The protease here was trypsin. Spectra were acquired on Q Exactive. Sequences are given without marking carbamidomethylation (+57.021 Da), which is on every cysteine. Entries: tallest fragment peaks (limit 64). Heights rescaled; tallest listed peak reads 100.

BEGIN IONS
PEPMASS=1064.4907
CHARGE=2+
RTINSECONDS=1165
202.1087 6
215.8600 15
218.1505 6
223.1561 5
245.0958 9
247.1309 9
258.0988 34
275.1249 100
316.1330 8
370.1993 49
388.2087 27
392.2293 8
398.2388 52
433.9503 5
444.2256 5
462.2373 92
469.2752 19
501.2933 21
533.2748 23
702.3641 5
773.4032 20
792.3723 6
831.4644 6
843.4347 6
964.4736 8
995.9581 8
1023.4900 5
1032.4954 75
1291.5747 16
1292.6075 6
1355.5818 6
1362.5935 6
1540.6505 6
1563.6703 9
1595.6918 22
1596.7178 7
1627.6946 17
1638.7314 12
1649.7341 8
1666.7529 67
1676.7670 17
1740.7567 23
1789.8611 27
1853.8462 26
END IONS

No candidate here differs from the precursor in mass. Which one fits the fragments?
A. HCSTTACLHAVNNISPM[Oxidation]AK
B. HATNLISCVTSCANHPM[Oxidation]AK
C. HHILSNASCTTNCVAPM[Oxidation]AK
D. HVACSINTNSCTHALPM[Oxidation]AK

Answer: C

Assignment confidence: 99%
Annotation:
218.1505: y2
245.0958: internal-PM[Oxidation]
247.1309: a2
275.1249: b2
316.1330: internal-APM[Oxidation]
370.1993: b3-18
388.2087: b3
398.2388: y4-64
444.2256: y4-18
462.2373: y4
469.2752: y5-64
501.2933: b4
533.2748: y5
702.3641: b6
773.4032: b7
792.3723: y7
995.9581: y18(2+)
1032.4954: precursor-64(2+)
1291.5747: y12-64
1355.5818: y12
1540.6505: y14
1595.6918: b14
1627.6946: y15
1666.7529: b15
1676.7670: y16-64
1740.7567: y16
1789.8611: y17-64
1853.8462: y17